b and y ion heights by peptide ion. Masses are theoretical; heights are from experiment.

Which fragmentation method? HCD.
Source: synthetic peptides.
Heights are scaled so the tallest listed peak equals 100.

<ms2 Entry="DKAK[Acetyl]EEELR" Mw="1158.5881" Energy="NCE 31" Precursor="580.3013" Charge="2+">
<Mz>175.119 244.129 288.203 315.166 417.246 423.222 458.740 485.272 522.788 546.288 614.314 675.331 743.357 845.436 872.400 916.473 985.484</Mz>
<h>12 18 13 12 9 3 3 8 37 19 3 43 2 57 4 100 2</h>
<ion>"y1" "b2" "y2" "b3" "y3" "y6++" "y7++" "b4" "y8++" "y4" "b5" "y5" "b6" "y6" "b7" "y7" "b8"</ion>
</ms2>

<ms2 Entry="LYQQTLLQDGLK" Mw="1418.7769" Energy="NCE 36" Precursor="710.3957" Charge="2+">
<Mz>147.113 260.197 277.155 317.218 405.213 432.245 533.272 560.304 634.320 673.388 747.404 786.472 887.520 1015.578 1143.637 1306.700</Mz>
<h>34 8 34 77 17 56 2 63 3 100 2 52 81 35 16 3</h>
<ion>"y1" "y2" "b2" "y3" "b3" "y4" "b4" "y5" "b5" "y6" "b6" "y7" "y8" "y9" "y10" "y11"</ion>
</ms2>

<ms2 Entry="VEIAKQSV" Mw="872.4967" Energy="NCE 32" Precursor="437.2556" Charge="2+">
<Mz>118.086 205.118 229.118 323.200 333.177 342.202 461.272 532.309 645.393 669.393 756.425 774.436</Mz>
<h>12 11 100 4 22 5 36 45 45 3 14 30</h>
<ion>"y1" "y2" "b2" "y6++" "y3" "b3" "y4" "y5" "y6" "b6" "b7" "y7"</ion>
</ms2>

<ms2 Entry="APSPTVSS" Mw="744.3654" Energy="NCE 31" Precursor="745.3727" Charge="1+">
<Mz>169.097 193.082 256.129 292.150 353.182 393.198 454.230 490.251 553.298 577.283 640.330 674.336</Mz>
<h>19 7 18 8 8 6 22 100 39 10 11 10</h>
<ion>"b2" "y2" "b3" "y3" "b4" "y4" "b5" "y5" "b6" "y6" "b7" "y7"</ion>
</ms2>

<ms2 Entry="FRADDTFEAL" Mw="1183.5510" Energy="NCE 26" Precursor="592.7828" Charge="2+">
<Mz>132.102 203.139 304.177 332.182 353.661 427.196 479.250 490.241 491.717 527.235 605.268 706.315 853.384 982.427 1053.464</Mz>
<h>25 39 1 2 2 6 1 2 24 5 8 30 43 100 38</h>
<ion>"y1" "y2" "b2" "y3" "b6++" "b7++" "y4" "b4" "b8++" "b9++" "b5" "b6" "b7" "b8" "b9"</ion>
</ms2>

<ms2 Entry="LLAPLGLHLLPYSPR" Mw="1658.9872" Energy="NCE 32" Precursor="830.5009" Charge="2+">
<Mz>175.119 227.175 272.172 298.213 359.204 395.265 491.777 522.267 548.319 565.371 576.830 619.320 633.372 678.455 681.898 717.417 732.404 773.959 815.514 845.488 928.598 982.547 1041.682 1095.631 1152.652 1265.736 1362.789 1433.826</Mz>
<h>2 26 5 8 3 2 9 2 2 6 11 57 5 3 100 43 29 6 12 28 9 40 11 7 21 9 29 9</h>
<ion>"y1" "b2" "y2" "b3" "y3" "b4" "y8++" "y4" "y9++" "b6" "y10++" "y5" "y11++" "b7" "y12++" "y13++" "y6" "y14++" "b8" "y7" "b9" "y8" "b10" "y9" "y10" "y11" "y12" "y13"</ion>
</ms2>

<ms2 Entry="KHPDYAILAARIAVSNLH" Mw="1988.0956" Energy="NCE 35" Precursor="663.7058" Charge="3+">
<Mz>156.077 266.161 269.161 383.204 470.236 569.304 582.846 639.388 640.341 674.907 710.907 756.438 813.952 860.978 862.478 909.526 917.520 980.564 1051.601 1164.685 1277.769 1348.806</Mz>
<h>100 30 12 3 9 4 2 3 3 2 1 8 4 4 39 2 2 4 8 11 3 2</h>
<ion>"y1" "b2" "y2" "y3" "y4" "y5" "y11++" "y12++" "y6" "y13++" "b13++" "y14++" "y15++" "b16++" "y16++" "y8" "b17++" "y9" "y10" "y11" "y12" "y13"</ion>
</ms2>